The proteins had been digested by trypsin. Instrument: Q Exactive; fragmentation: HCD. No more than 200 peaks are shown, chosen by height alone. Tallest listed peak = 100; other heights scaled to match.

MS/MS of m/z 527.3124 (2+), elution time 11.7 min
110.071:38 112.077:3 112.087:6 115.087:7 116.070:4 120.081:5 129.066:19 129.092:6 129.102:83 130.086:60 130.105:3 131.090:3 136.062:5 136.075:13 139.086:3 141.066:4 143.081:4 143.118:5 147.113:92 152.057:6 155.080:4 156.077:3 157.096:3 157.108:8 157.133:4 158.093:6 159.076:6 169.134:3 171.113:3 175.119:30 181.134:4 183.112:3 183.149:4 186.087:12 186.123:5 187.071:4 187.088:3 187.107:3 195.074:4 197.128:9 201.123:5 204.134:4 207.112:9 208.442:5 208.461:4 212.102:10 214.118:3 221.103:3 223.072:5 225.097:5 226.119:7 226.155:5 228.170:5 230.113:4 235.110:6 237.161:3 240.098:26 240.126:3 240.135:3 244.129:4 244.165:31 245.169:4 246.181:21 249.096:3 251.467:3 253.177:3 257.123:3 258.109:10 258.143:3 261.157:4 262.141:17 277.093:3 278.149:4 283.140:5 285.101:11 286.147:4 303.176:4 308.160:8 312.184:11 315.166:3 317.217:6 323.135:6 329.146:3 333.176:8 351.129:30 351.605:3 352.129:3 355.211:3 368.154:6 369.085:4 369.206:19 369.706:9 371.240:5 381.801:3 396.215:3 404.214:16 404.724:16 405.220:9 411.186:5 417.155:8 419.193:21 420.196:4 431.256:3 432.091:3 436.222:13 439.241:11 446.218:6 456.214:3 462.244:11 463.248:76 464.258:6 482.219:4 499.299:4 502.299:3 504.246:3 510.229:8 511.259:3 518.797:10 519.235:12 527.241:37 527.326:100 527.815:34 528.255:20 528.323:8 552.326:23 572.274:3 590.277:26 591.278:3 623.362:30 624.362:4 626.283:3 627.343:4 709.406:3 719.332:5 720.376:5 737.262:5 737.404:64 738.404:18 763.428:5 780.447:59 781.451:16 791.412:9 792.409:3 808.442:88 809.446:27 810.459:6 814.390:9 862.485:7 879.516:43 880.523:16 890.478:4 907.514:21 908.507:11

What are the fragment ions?
y1 +K	147.113
y2 +V	246.181
y3 +A	317.217
y5 +AN	502.299
b4	439.241
b5 +I	552.326
b6 +A	623.362
b6²⁺	312.184
b7 +N	737.404
b7²⁺	369.206
b8 +A	808.442
b8²⁺	404.724
b9 +V	907.514
y1-H2O	129.102
y1-NH3	130.086
y2-H2O	228.170
b6-H2O²⁺	303.176
b7-NH3	720.376
b8-NH3	791.412
b8-NH3²⁺	396.215
b9-NH3	890.478
a7	709.406
a8	780.447
a9	879.516
parent-NH3²⁺	518.797
int(ANA)	257.123
int(PNA)	283.140
imm R-NH3	112.087
y1-H2O M+1	130.105
y1-NH3 M+1	131.090
b7²⁺ M+1	369.706
b6 M+1	624.362
b7 M+1	738.404
a8 M+1	781.451
b8-NH3 M+1	792.409
b8 M+1	809.446
a9 M+1	880.523

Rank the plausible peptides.
1. RPNAIANAVK, 99%

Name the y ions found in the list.
y1, y2, y3 and y5.

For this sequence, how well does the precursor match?
The computed m/z is 527.3118; the error is therefore +1.1 ppm.

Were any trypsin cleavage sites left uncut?
Zero.